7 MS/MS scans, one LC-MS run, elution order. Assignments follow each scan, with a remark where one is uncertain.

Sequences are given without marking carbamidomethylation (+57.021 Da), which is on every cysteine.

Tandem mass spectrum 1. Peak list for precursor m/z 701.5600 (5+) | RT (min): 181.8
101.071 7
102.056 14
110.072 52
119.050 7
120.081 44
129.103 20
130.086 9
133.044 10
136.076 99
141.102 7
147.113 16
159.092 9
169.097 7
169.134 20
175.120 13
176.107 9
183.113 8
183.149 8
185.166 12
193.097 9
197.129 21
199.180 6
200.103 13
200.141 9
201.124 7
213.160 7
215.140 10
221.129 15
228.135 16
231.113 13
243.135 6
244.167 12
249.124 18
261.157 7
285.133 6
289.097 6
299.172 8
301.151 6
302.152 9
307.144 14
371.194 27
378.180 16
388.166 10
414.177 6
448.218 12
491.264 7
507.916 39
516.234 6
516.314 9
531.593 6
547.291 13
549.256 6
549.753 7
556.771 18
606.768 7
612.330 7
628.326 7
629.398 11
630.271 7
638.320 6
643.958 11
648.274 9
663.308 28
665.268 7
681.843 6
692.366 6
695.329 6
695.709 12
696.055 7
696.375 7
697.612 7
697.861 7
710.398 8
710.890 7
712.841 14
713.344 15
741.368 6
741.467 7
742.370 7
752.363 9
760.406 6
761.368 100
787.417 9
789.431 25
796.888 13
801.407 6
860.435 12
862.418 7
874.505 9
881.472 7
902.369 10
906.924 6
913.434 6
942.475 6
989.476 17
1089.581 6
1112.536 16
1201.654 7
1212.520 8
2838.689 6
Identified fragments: 147.113 -> y_1, 307.144 -> y_2, 378.180 -> y_3, 491.264 -> y_4, 628.326 -> y_5, 549.256 -> y_9^2+, 1212.520 -> y_10, 606.768 -> y_10^2+, 663.308 -> y_11^2+, 712.841 -> y_12^2+, 761.368 -> y_13^2+, 507.916 -> y_13^3+, 796.888 -> y_14^2+, 531.593 -> y_14^3+, 906.924 -> y_16^2+, 695.329 -> y_19^3+, 249.124 -> b_2, 448.218 -> b_4, 547.291 -> b_5, 710.398 -> b_13^2+, 1089.581 -> b_21^2+, 129.103 -> y_1-H2O, 130.086 -> y_1-NH3, 752.363 -> y_13-H2O^2+, 231.113 -> b_2-H2O, 302.152 -> b_3-H2O, 221.129 -> a_2, 141.102 -> internal AP-CO, 169.097 -> internal AP, 169.134 -> internal PV-CO, 183.113 -> internal IS-H2O, 185.166 -> internal VI-CO, 197.129 -> internal PV, 200.103 -> internal AQ, 200.141 -> internal QV-CO, 201.124 -> internal IS, 213.160 -> internal VI, 228.135 -> internal QV, 299.172 -> internal AQV, 301.151 -> internal TAQ, 101.071 -> Imm-Q, 110.072 -> Imm-H, 120.081 -> Imm-F, 133.044 -> Imm-C(cam), 136.076 -> Imm-Y, 713.344 -> y_12^2+ isotope
Proposed peptide: FTAQVIILNHPGQISAGYAPVLDCHTAHIACK picked at isotope +1 (0.80) / FTAQVIILN(deam)HPGQISAGYAPVLDCHTAHIACK (0.05)
Deamidation and a 13C precursor both add about 1 Da.
Neutral mass: 3502.764 Da (M+1 peak)

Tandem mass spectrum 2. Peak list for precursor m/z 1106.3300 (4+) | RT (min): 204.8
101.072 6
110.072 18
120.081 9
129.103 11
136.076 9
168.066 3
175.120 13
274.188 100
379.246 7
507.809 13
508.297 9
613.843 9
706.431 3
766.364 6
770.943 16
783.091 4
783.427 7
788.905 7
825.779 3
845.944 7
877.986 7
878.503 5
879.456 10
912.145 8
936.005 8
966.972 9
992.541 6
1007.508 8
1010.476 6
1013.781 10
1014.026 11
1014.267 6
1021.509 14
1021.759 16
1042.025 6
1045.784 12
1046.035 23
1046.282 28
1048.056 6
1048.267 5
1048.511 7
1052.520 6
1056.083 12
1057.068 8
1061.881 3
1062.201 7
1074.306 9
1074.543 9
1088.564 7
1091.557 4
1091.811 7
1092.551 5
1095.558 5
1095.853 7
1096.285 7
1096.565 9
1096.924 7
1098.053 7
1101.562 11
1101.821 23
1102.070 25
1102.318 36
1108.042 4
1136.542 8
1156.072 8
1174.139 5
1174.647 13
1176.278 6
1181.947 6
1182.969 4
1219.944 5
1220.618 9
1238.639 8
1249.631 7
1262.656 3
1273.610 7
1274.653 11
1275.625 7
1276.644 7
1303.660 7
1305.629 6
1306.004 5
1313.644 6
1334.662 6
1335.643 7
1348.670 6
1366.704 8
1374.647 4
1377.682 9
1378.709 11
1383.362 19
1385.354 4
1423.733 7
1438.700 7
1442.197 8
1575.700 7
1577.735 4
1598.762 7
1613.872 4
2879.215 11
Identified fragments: 175.120 -> y_1, 274.188 -> y_2, 507.809 -> y_9^2+, 613.843 -> y_11^2+, 770.943 -> y_14^2+, 877.986 -> y_16^2+, 1056.083 -> y_19^2+, 1174.139 -> y_21^2+, 783.091 -> y_21^3+, 825.779 -> y_22^3+, 1366.704 -> y_24^2+, 1045.784 -> y_36^4+, 379.246 -> b_3, 508.297 -> b_4, 766.364 -> b_6, 879.456 -> b_7, 1007.508 -> b_8, 1136.542 -> b_9, 1249.631 -> b_10, 1377.682 -> b_11, 788.905 -> b_13^2+, 1156.072 -> b_19^2+, 1276.644 -> b_21^2+, 1383.362 -> b_36^3+, 1098.053 -> b_18-NH3^2+, 1101.562 -> precursor-H2O^4+, 1101.821 -> precursor-NH3^4+, 101.072 -> Imm-Q, 110.072 -> Imm-H, 783.427 -> y_21^3+ isotope, 1046.035 -> y_36^4+ isotope, 1046.282 -> y_36^4+ 2nd isotope, 1102.070 -> precursor-NH3^4+ isotope, 1102.318 -> precursor-NH3^4+ 2nd isotope, 1174.647 -> y_21^2+ isotope
Proposed peptide: KLHEEEIQELQAQIQEQHVQIDVDVSKPDLTAALRDVR picked at isotope +1 (0.30) / KLHEEEIQELQAQIQEQ(deam)HVQIDVDVSKPDLTAALRDVR (0.25) / KLHEEEIQELQAQIQ(deam)EQHVQIDVDVSKPDLTAALRDVR (0.15) / KLHEEEIQELQAQ(deam)IQEQHVQIDVDVSKPDLTAALRDVR (0.10)
Neutral mass: 4421.291 Da (M+1 peak)

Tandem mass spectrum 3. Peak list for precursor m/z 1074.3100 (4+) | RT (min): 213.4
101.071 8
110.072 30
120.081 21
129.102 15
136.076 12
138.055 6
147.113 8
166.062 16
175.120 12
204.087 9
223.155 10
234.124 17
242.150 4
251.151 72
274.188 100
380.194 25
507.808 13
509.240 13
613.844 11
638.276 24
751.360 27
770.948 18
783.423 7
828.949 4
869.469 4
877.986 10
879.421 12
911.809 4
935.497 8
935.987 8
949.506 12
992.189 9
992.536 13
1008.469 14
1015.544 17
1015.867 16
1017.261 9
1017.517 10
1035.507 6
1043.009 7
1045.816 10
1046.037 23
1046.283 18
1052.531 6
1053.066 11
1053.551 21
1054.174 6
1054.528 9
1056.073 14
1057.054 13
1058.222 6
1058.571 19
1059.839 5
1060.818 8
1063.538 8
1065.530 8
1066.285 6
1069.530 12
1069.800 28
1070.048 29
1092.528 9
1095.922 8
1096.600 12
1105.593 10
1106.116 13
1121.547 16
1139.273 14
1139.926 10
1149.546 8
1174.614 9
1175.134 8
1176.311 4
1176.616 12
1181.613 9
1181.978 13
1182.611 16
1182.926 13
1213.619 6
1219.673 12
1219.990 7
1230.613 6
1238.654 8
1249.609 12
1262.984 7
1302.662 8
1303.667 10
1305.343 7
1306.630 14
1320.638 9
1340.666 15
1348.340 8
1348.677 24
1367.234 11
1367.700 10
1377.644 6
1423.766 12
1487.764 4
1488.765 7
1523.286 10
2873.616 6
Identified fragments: 175.120 -> y_1, 274.188 -> y_2, 507.808 -> y_9^2+, 613.844 -> y_11^2+, 770.948 -> y_14^2+, 877.986 -> y_16^2+, 935.497 -> y_17^2+, 1056.073 -> y_19^2+, 1105.593 -> y_20^2+, 1238.654 -> y_22^2+, 1367.234 -> y_24^2+, 911.809 -> y_24^3+, 1423.766 -> y_25^2+, 949.506 -> y_25^3+, 1487.764 -> y_26^2+, 992.189 -> y_26^3+, 1523.286 -> y_27^2+, 1015.867 -> y_27^3+, 1058.571 -> y_28^3+, 1139.273 -> y_30^3+, 1348.677 -> y_35^3+, 1046.037 -> y_36^4+, 251.151 -> b_2, 380.194 -> b_3, 509.240 -> b_4, 638.276 -> b_5, 751.360 -> b_6, 879.421 -> b_7, 1008.469 -> b_8, 1121.547 -> b_9, 1249.609 -> b_10, 1320.638 -> b_11, 1043.009 -> b_17^2+, 1092.528 -> b_18^2+, 1377.644 -> b_23^2+, 1302.662 -> b_34^3+, 869.469 -> y_16-NH3^2+, 1096.600 -> y_20-H2O^2+, 223.155 -> a_2, 1069.800 -> precursor-H2O^4+, 1070.048 -> precursor-NH3^4+, 242.150 -> internal IQ, 101.071 -> Imm-Q, 110.072 -> Imm-H, 1046.283 -> y_36^4+ isotope
Proposed peptide: LHEEEIQELQAQIQEQ(deam)HVQIDVDVSKPDLTAALRDVR (0.65) / LHEEEIQELQAQIQ(deam)EQHVQIDVDVSKPDLTAALRDVR (0.15) / LHEEEIQELQAQIQEQHVQIDVDVSKPDLTAALRDVR picked at isotope +1 (0.15)
Neutral mass: 4293.211 Da

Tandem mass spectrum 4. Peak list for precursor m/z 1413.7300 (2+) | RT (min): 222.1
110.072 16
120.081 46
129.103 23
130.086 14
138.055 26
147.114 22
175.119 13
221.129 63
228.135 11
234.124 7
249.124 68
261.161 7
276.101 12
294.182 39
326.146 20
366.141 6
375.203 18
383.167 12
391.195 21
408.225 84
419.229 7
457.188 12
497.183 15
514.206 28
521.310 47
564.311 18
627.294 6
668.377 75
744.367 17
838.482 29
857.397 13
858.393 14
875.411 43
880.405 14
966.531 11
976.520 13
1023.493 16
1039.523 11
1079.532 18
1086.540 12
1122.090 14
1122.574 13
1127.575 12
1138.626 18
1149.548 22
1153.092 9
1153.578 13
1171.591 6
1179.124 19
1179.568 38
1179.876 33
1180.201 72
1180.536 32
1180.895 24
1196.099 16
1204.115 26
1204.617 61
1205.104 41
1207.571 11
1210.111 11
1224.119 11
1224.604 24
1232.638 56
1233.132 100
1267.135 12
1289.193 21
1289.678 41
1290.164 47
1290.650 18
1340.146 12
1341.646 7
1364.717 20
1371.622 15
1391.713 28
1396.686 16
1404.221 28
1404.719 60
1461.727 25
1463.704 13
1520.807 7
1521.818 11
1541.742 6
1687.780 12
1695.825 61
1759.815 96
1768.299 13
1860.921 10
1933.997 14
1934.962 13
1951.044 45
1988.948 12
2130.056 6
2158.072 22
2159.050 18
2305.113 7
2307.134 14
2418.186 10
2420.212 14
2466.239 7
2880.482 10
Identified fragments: 147.114 -> y_1, 294.182 -> y_2, 408.225 -> y_3, 521.310 -> y_4, 668.377 -> y_5, 838.482 -> y_7, 966.531 -> y_8, 1138.626 -> y_10, 1364.717 -> y_12, 1520.807 -> y_13, 1951.044 -> y_17, 1204.115 -> y_22^2+, 1232.638 -> y_23^2+, 249.124 -> b_2, 419.229 -> b_4, 744.367 -> b_8, 875.411 -> b_9, 1461.727 -> b_14, 2158.072 -> b_21, 1079.532 -> b_21^2+, 2305.113 -> b_22, 1153.092 -> b_22^2+, 129.103 -> y_1-H2O, 130.086 -> y_1-NH3, 391.195 -> y_3-NH3, 1933.997 -> y_17-NH3, 1224.119 -> y_23-NH3^2+, 857.397 -> b_9-H2O, 858.393 -> b_9-NH3, 1541.742 -> b_15-NH3, 221.129 -> a_2, 1404.221 -> precursor-H2O^2+, 1404.719 -> precursor-NH3^2+, 228.135 -> internal LN, 261.161 -> internal FI, 326.146 -> internal PGGN, 375.203 -> internal FLN, 457.188 -> internal PGGNM, 120.081 -> Imm-F, 1204.617 -> y_22^2+ isotope, 1233.132 -> y_23^2+ isotope, 1521.818 -> y_13 isotope
Proposed peptide: TFIGPGGNMPGYLRPETAQGIFLNFK picked at isotope +1 (0.90)
Theoretical neutral mass: 2824.4371 Da; Neutral mass: 2825.445 Da (M+1 peak); Order taken from the database: T1-F2, P5-N8, P10-L13, P15-E16, T17-A18, G20-I21

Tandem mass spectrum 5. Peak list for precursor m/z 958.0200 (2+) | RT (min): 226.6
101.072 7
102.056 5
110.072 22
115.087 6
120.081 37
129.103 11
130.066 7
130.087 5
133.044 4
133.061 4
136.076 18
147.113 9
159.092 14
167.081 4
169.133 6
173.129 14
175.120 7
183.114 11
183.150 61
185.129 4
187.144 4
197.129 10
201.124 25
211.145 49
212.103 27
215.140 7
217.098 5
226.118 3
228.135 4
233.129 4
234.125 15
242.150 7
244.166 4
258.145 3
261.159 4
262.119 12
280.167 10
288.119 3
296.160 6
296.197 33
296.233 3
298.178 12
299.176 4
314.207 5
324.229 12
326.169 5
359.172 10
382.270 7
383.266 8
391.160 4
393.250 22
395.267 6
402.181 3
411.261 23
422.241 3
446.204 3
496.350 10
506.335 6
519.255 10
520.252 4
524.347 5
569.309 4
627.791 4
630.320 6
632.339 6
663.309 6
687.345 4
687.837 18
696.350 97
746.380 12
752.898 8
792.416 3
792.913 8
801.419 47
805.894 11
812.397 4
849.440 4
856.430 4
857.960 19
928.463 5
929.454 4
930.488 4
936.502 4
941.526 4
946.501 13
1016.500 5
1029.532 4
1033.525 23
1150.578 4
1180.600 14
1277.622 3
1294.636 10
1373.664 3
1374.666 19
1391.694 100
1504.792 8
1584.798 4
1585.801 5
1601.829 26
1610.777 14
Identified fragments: 133.061 -> y_1, 519.255 -> y_4, 632.339 -> y_5, 746.380 -> y_6, 946.501 -> y_8, 1033.525 -> y_9, 1180.600 -> y_10, 1294.636 -> y_11, 1391.694 -> y_12, 696.350 -> y_12^2+, 1504.792 -> y_13, 752.898 -> y_13^2+, 1601.829 -> y_14, 801.419 -> y_14^2+, 857.960 -> y_15^2+, 201.124 -> b_2, 314.207 -> b_3, 411.261 -> b_4, 524.347 -> b_5, 1016.500 -> y_9-NH3, 1277.622 -> y_11-NH3, 1374.666 -> y_12-NH3, 687.345 -> y_12-H2O^2+, 687.837 -> y_12-NH3^2+, 1584.798 -> y_14-NH3, 792.416 -> y_14-H2O^2+, 792.913 -> y_14-NH3^2+, 849.440 -> y_15-NH3^2+, 183.114 -> b_2-H2O, 296.197 -> b_3-H2O, 393.250 -> b_4-H2O, 506.335 -> b_5-H2O, 173.129 -> a_2, 383.266 -> a_4, 496.350 -> a_5, 183.150 -> internal LP-CO, 211.145 -> internal LP, 212.103 -> internal PN, 228.135 -> internal LN, 234.125 -> internal NF-CO, 262.119 -> internal NF, 280.167 -> internal SLP-H2O, 298.178 -> internal SLP, 324.229 -> internal LPL, 359.172 -> internal PNF, 422.241 -> internal PLPN, 446.204 -> internal PNFS, 569.309 -> internal PLPNF, 102.056 -> Imm-E, 120.081 -> Imm-F, 1585.801 -> y_14-NH3 isotope
Proposed peptide: ISLPLPNFSSLNLRETN (0.99)
Theoretical neutral mass: 1914.0211 Da; Neutral mass: 1914.025 Da; Order taken from the database: I1-S2, S10-L11, R14-T16

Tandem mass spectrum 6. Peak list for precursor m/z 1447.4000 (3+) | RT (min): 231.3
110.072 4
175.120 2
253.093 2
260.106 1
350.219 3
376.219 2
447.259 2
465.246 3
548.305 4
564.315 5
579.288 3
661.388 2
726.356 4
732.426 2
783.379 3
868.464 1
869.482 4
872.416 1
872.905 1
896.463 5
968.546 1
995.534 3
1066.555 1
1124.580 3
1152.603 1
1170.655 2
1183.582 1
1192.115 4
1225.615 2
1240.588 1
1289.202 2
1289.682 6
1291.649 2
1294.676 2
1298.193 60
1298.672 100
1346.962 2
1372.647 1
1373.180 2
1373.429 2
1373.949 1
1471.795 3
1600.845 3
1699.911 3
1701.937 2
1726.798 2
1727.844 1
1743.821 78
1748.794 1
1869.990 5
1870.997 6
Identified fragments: 376.219 -> y_3, 447.259 -> y_4, 548.305 -> y_5, 661.388 -> y_6, 732.426 -> y_7, 869.482 -> y_8, 968.546 -> y_9, 1170.655 -> y_11, 1471.795 -> y_14, 1600.845 -> y_15, 1699.911 -> y_16, 1869.990 -> y_18, 1192.115 -> y_22^2+, 1298.193 -> y_24^2+, 1183.582 -> y_22-NH3^2+, 1289.202 -> y_24-H2O^2+, 1289.682 -> y_24-NH3^2+, 1727.844 -> b_16-H2O, 350.219 -> internal VIH, 465.246 -> internal VIHD, 110.072 -> Imm-H, 1870.997 -> y_18 isotope
Proposed peptide: (carb)-ISNASCTTNCLAPLAKVIHDNFGIVEGLMTTVHAITATQK (0.90)
Theoretical neutral mass: 4339.1763 Da; Neutral mass: 4339.178 Da; Order taken from the database: I1-K16, V17-I18, H19-F22, G23-I24, G27-M29, T38-K40

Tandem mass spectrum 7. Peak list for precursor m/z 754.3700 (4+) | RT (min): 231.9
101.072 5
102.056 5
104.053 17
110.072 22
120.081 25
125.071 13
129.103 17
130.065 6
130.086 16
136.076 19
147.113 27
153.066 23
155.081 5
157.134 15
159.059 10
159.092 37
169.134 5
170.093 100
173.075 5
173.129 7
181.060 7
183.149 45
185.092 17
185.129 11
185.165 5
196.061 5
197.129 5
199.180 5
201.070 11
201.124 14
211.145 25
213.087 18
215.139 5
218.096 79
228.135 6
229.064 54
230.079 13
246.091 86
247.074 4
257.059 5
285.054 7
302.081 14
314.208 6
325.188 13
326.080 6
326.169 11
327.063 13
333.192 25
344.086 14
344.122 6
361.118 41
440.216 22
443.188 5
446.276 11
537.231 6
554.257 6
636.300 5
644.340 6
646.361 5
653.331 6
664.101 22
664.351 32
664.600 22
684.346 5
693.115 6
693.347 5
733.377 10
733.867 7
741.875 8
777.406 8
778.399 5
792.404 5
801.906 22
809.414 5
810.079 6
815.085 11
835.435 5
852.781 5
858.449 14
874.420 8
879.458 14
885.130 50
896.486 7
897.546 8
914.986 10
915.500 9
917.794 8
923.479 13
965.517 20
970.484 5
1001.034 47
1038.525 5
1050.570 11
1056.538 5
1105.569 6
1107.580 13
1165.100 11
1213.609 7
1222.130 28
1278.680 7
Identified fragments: 147.113 -> y_1, 333.192 -> y_2, 446.276 -> y_3, 646.361 -> y_5, 733.377 -> y_12^2+, 801.906 -> y_13^2+, 858.449 -> y_14^2+, 914.986 -> y_15^2+, 965.517 -> y_16^2+, 1001.034 -> y_17^2+, 1050.570 -> y_18^2+, 1107.580 -> y_19^2+, 1165.100 -> y_20^2+, 246.091 -> b_2, 361.118 -> b_3, 129.103 -> y_1-H2O, 130.086 -> y_1-NH3, 1213.609 -> y_21-H2O^2+, 229.064 -> b_2-NH3, 218.096 -> a_2, 183.149 -> internal PL-CO, 185.092 -> internal DP-CO, 197.129 -> internal TL-H2O, 211.145 -> internal PL, 213.087 -> internal DP, 215.139 -> internal TL, 230.079 -> internal DN, 247.074 -> internal MD, 101.072 -> Imm-Q, 102.056 -> Imm-E, 104.053 -> Imm-M, 110.072 -> Imm-H, 120.081 -> Imm-F, 159.092 -> Imm-W
Proposed peptide: NMDPLN(deam)DNVATLLHQSSDRFVAELWK (0.55) / NMDPLNDNVATLLHQSSDRFVAELWK picked at isotope +1 (0.40)
Neutral mass: 3013.451 Da

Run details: Organism(s): Homo sapiens. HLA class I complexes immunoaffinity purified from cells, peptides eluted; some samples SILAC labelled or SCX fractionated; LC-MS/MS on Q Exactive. Recorded for this sample: material: cells; extract: HLA class I bound peptides (immunoprecipitation); fraction: SCX fraction 3. Fragment ions were generated by HCD.